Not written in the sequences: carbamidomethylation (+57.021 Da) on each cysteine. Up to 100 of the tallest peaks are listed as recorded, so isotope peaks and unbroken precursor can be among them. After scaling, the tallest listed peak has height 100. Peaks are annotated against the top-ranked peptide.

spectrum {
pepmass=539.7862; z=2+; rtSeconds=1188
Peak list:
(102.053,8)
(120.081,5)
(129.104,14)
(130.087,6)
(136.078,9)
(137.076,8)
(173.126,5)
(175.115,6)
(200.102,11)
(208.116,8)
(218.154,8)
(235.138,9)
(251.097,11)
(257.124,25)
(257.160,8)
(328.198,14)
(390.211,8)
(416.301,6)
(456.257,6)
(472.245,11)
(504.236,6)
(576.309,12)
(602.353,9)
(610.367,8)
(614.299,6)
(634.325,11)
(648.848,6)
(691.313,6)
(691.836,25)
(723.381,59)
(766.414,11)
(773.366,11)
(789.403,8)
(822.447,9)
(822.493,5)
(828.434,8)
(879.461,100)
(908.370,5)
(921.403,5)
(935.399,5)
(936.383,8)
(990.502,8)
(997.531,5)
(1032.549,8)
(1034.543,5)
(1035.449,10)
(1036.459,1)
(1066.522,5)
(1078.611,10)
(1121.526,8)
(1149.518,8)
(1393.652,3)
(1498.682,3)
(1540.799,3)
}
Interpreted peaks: 390.21 [y3+], 576.31 [y5+], 723.38 [y6+], 822.45 [y7+], 879.46 [y8+], 200.10 [b2+], 257.12 [b3+], 472.25 [y4-NH3+], 990.50 [y9-NH3+], 120.08 [imm. F]
Best hit: AQGVFSVQSR
Certainty: confident
Lower-ranked matches: n/a
Molecular formula: C46H75N15O15
Monoisotopic mass: 1077.5567 Da
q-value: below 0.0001

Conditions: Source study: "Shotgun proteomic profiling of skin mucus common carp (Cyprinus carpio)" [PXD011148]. Species of origin: Cyprinus carpio. The sample: material: skin mucus; treatment: Ichthyophthirius multifiliis exposure by cohabitation; time: 9 days post-exposure; group: exposed 9 days. Protein cleavage by trypsin. The data come from TripleTOF 5600.